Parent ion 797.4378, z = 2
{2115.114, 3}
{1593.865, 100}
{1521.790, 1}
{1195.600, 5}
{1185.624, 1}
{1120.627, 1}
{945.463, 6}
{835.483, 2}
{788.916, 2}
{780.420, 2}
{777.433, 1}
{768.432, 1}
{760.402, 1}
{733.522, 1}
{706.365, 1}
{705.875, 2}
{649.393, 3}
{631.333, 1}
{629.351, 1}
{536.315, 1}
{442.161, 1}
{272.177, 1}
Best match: ALK[hydroxyisobutyryl]HLWQGVHYR, 35%
Annotation: {"y5": 631.333, "y7": 945.463, "y9": 1195.600, "b4": 536.315, "b5": 649.393, "b6": 835.483, "precursor-NH3++": 788.916}

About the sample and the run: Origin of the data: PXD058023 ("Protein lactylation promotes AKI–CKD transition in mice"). Sample origin: Mus musculus. Experimental condition: material: kidney. The proteins were cleaved with trypsin. The mass spectrometer used for acquisition was timsTOF Pro. These are deconvoluted peaks, so an ion of higher charge, the precursor included, can appear at its 1+ m/z.